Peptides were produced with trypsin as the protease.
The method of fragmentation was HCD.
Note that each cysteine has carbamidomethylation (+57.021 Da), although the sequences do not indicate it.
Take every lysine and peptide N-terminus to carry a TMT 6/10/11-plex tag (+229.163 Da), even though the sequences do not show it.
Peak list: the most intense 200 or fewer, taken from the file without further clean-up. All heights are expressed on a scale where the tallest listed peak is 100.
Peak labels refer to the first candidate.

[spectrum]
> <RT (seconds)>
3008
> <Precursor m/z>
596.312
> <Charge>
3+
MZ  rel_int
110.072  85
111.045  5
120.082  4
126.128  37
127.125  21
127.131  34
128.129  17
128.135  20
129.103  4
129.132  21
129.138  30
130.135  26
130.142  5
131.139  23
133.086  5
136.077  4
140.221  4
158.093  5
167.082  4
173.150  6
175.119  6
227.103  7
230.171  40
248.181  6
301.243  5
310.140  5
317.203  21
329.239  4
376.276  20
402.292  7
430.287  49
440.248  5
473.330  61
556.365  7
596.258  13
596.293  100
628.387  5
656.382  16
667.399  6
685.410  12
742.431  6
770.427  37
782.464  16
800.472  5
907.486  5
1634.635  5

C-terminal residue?
That is lysine (K).

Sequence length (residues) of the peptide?
Its length is 11 residues.

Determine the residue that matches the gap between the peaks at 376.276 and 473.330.
Difference 97.054, in line with proline (P) (residue mass 97.053).

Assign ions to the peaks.
imm. H (110.072), reporter (126.128), reporter (127.125), reporter (127.131), reporter (128.129), reporter (128.135), reporter (129.132), reporter (129.138), reporter (130.135), reporter (130.142), reporter (131.139), internal PE (227.103), cleaved tag (230.171), b1 (317.203), y1 (376.276), a2 (402.292), b2 (430.287), y2 (473.330), y3-H3PO4 (556.365), a4 (628.387), b4 (656.382), y4-H3PO4 (685.410), a5 (742.431), b5 (770.427), y5-H3PO4 (782.464), b6 (907.486)

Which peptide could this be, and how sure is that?
1. SIPENHPET[+79.9663]PK: 99%

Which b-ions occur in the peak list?
b1, b2, b4, b5 and b6.

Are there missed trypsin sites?
Missed sites: 0.

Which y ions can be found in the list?
y1 and y2.

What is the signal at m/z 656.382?
The signal at m/z 656.382 corresponds to b4, namely the first 4 residues (SIPE), charge 1+.